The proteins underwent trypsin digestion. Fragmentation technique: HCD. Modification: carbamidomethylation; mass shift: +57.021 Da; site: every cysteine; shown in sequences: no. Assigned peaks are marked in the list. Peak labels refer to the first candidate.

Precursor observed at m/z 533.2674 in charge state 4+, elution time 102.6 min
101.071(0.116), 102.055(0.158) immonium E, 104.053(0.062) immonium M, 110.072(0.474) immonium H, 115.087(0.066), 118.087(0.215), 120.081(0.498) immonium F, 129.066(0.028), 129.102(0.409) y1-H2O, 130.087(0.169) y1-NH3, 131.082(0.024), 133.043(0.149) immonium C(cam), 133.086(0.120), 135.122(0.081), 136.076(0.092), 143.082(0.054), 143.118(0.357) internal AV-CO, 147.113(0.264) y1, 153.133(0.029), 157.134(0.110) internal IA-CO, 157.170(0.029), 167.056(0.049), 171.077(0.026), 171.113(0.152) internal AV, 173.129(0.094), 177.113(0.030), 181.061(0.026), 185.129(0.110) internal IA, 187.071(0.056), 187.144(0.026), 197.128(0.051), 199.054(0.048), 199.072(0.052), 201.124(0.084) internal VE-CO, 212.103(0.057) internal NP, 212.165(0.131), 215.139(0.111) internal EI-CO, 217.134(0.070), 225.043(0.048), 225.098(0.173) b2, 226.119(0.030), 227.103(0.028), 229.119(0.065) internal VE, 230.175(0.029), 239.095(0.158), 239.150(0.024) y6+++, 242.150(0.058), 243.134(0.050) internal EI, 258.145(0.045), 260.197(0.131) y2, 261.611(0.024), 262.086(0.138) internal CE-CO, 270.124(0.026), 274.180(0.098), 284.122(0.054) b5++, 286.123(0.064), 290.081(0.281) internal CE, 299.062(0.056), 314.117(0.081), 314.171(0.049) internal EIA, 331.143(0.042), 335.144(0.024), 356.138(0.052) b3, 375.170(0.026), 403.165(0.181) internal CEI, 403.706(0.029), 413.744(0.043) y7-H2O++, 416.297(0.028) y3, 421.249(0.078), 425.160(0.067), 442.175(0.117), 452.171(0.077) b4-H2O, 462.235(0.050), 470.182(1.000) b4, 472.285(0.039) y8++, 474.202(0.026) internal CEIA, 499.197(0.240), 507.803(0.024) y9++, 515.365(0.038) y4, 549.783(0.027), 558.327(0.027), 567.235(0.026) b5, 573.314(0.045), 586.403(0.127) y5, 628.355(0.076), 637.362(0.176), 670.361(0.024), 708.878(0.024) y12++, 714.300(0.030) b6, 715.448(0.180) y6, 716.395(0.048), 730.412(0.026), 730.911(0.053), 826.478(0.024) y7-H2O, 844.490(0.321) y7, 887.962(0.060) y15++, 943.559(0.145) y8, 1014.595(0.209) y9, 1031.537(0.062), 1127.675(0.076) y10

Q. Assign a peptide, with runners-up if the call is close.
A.
1) HSMNPFCEIAVEEAVRLK, very strong, 99%

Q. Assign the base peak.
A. m/z 470.182 is identified as b4, representing the first 4 residues (HSMN), charge 1+.

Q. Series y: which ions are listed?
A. y1, y2, y3, y4, y5, y6, y7, y8, y9, y10, y12 and y15.

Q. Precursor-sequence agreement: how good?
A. theoretical_mz=533.2672; error=+0.3 ppm.